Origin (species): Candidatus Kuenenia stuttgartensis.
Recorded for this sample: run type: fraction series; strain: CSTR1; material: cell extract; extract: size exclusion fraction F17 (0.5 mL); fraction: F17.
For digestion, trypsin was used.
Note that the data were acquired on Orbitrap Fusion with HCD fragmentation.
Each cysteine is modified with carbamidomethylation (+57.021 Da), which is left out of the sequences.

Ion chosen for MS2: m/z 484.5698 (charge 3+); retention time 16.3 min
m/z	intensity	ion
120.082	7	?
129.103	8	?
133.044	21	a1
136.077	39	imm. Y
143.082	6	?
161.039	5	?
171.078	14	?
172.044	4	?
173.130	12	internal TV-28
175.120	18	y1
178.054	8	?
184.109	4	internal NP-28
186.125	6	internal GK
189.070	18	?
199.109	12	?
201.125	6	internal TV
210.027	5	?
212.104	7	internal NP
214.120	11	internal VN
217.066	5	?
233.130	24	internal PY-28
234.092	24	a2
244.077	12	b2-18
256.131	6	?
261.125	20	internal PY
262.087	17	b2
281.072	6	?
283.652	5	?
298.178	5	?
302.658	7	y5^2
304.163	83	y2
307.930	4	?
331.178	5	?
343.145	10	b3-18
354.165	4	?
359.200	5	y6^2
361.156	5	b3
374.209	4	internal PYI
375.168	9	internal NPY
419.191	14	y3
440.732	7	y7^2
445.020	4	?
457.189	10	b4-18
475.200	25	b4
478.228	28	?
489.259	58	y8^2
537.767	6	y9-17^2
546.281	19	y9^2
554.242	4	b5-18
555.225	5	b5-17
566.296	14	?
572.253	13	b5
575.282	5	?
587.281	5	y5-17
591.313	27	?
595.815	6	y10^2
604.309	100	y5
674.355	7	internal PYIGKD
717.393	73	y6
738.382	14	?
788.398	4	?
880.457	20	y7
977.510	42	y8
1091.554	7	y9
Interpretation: CTVNPYIGKDER
P(correct): 99%
Mods: only the fixed ones
Molecular formula: C61H98N18O21S
Monoisotopic mass: 1450.6875 Da
Precursor error: +0.1 ppm
Explained intensity: 78%
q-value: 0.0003
Cleavage: one end was not made by the enzyme